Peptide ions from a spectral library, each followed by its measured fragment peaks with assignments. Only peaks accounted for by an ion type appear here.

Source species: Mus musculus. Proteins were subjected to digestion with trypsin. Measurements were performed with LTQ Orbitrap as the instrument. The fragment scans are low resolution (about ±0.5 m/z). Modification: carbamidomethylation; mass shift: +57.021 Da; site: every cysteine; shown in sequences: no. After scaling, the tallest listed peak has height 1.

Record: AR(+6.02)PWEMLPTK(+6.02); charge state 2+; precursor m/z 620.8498
217.2/0.04 b2-NH3
234.3/0.05 b2
351.3/0.25 y3
445.8/0.04 b7^2
504.3/0.03 y8^2
517.3/0.04 b4
585.3/0.03 y9^2
595.4/0.11 y5
611.6/0.46 parent-H2O^2
646.4/0.18 b5
777.4/0.09 b6
862.5/0.15 a7
890.4/1.00 b7
891.5/0.12 b7 13C
990.5/0.04 y8-NH3
1007.6/0.23 y8
1088.5/0.15 b9
Match confidence: 0.99

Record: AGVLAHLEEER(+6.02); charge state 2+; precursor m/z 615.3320
310.3/0.08 y2
501.8/0.07 y8^2
551.4/0.14 y9^2 or y4-NH3
606.1/1.00 parent-H2O^2
681.5/0.16 y5
818.4/0.23 y6
889.7/0.07 y7
920.6/0.14 b9
Match confidence: 0.99

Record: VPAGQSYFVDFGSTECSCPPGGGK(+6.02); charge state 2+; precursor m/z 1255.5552
500.4/0.12 y6-H2O
518.4/0.38 y6
850.5/0.15 b8
925.3/0.23 y9
931.3/0.09 b9-H2O
949.5/0.18 b9
1054.5/0.11 y10
1064.4/0.55 b10
1065.5/0.21 b10 13C
1155.4/0.19 y11
1193.6/0.09 b11-H2O
1206.0/0.17 y23^2
1211.5/0.16 b11
1242.5/0.19 y12
1299.7/0.54 y13
1300.5/0.11 y13 13C
1446.7/1.00 y14
1447.6/0.20 y14 13C
1561.6/0.76 y15
1562.7/0.18 y15 13C
1660.8/0.29 y16
1661.8/0.11 y16 13C
1807.7/0.34 y17
1808.8/0.14 y17 13C
1970.9/0.12 y18
1971.9/0.08 y18 13C
1974.9/0.24 b18-H2O
1992.8/0.43 b18
1993.8/0.16 b18 13C
Match confidence: 0.99

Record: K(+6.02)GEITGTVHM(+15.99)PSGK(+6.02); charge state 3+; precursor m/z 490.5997
339.8/0.24 y6^2
389.1/0.06 y7^2
394.2/0.21 y4
465.5/0.11 b9^2
468.3/0.12 y9^2
484.7/0.17 parent-H2O^3
538.8/0.07 b10^2
541.2/0.14 y5
640.1/0.09 y12^2
659.5/0.32 b13^2 or y13-H2O^2
668.6/1.00 y13^2
678.3/0.26 y6
679.3/0.05 y6 13C
693.4/0.07 b7
792.6/0.09 b8
Match confidence: 0.99